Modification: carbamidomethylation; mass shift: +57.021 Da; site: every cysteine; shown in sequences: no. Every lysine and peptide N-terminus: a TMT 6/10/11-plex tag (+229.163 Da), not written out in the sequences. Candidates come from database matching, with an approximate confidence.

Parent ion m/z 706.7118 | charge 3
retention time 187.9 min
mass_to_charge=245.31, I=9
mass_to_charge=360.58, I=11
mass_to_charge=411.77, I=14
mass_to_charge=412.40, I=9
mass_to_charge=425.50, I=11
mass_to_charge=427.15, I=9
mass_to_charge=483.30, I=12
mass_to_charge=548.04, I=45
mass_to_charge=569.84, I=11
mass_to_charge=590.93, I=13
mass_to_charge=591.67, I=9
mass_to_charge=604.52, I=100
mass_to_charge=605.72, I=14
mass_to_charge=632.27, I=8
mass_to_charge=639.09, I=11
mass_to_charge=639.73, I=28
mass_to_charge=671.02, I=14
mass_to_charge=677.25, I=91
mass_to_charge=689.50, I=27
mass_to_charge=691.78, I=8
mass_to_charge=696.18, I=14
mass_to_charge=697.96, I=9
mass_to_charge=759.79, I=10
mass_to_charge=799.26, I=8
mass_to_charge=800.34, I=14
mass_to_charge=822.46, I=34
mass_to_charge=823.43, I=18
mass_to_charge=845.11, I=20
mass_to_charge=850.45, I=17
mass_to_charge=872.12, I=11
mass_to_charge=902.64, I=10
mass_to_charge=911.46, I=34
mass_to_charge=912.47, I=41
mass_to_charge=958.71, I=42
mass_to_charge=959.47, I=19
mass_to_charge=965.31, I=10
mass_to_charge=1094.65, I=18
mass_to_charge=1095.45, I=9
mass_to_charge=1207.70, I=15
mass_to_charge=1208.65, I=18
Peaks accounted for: 483.30: y5-H2O or b6++; 548.04: b7++; 604.52: b8++; 759.79: b11++; 822.46: a5; 845.11: b13++; 850.45: b5; 911.46: y9; 958.71: b15++; 1094.65: b7; 1207.70: b8
Top hit: YNTEIDELPVDVANLLA - 0.90
Modified residues: only the fixed ones
Molecular formula: C92[13C]4H153N20[15N]O32
Calculated mass: 2117.1095 Da
Precursor mass error: +1.9 ppm
Cleavages seen: 6 of 16
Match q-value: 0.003
Protein's organism: Paratrimastix pyriformis
Measured neutral mass: 2117.114 Da
Termini: one end was not made by the enzyme
Order taken from the database: Y1-I5, D6-E7, P9-D11, V12-A13, N14-L15, L16-A17

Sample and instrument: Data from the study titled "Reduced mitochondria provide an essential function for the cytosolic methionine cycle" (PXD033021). The sample material stems from Paratrimastix pyriformis. Recorded for this sample: material: cells; tmt channels: differential centrifugation subcellular fractions (LOPIT). Digestion protease: trypsin. Instrument: Orbitrap Fusion, CID. Low-resolution MS/MS; allow 0.5 m/z on fragment masses.